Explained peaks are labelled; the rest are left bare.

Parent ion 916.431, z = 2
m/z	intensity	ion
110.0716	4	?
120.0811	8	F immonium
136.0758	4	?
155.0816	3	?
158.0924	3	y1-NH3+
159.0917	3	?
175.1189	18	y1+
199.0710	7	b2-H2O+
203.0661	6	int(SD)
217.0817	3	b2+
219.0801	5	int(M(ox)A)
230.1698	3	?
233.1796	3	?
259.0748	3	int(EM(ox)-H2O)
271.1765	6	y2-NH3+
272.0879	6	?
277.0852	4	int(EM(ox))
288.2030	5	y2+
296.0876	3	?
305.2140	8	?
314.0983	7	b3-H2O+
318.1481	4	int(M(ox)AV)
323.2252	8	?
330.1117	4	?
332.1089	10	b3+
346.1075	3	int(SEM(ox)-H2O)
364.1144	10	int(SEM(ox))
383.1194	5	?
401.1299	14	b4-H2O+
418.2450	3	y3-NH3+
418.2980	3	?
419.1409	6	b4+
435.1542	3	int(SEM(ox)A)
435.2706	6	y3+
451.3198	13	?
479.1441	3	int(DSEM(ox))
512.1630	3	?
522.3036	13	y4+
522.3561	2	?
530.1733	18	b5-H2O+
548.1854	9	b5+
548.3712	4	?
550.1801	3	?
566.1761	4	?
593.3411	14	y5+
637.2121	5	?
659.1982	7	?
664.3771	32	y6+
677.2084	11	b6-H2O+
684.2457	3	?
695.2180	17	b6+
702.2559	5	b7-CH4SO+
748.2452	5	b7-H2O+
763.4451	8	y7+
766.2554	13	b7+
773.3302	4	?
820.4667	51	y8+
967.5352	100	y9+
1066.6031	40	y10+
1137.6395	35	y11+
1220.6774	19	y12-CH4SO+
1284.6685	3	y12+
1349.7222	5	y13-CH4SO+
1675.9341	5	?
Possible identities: {"(ac)-SSDSEM(ox)AVFGVAASFLR": 0.99}
PTMs: acetylation on the N-terminus and oxidation on M6 | Elemental formula: C79H122N20O28S | Matched intensity: 83% | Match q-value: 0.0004 | Protein match: LOW QUALITY PROTEIN: myosin-1 (MYH1, A0A9F5MNK1) | Residues: 2-18 | Organism: Python bivittatus | Neutral mass: 1830.847 Da

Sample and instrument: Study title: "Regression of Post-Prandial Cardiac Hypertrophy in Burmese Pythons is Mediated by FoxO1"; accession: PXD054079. Sampled organism(s): Python bivittatus. The sample: material: heart ventricle tissue; mixed: pooled feeding timepoints (TMT multiplex). Enzyme used for proteolysis: trypsin. Data acquired on Q Exactive HF-X. Peaks come from MaxQuant's processed lists, in which most multiply charged fragments are given as 1+.